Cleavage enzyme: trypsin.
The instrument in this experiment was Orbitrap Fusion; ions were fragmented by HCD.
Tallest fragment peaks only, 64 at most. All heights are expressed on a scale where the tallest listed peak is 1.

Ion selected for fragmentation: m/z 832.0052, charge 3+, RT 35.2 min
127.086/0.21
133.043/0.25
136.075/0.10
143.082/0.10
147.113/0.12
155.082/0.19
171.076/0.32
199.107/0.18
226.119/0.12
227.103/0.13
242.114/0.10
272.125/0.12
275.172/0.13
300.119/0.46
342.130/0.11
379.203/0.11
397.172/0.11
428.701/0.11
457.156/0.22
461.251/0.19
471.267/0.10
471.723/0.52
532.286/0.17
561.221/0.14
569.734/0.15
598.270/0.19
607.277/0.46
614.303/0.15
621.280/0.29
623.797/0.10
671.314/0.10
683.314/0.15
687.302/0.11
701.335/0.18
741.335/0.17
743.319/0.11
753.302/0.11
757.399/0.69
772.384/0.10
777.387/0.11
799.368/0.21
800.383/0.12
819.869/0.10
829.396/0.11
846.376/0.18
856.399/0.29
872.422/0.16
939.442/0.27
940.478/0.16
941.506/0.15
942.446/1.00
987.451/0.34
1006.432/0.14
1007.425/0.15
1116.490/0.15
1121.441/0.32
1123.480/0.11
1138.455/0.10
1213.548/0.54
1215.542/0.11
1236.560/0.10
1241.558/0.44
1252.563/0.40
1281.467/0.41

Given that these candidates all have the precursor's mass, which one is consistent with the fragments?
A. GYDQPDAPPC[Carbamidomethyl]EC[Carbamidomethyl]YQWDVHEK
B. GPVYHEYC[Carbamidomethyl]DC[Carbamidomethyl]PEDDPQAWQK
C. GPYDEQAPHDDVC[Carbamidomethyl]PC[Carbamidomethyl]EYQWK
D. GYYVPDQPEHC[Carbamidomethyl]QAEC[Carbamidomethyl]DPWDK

B, peptide GPVYHEYC[Carbamidomethyl]DC[Carbamidomethyl]PEDDPQAWQK.

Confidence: almost certain
Annotated peaks: 127.09: a2 | 133.04: C(cam) immonium | 136.08: Y immonium | 147.11: y1 | 155.08: b2 | 275.17: y2 | 342.13: int(PED) | 379.20: y6²⁺ | 457.16: int(PEDD) | 461.25: y3 | 532.29: y4 | 561.22: b9²⁺ | 598.27: y10-H2O²⁺ | 607.28: y10²⁺ | 683.31: b6 | 757.40: y6 | 846.38: b7 | 872.42: y7 | 987.45: y8 | 1116.49: y9 | 1121.44: b9 | 1213.55: y10 | 1281.47: b10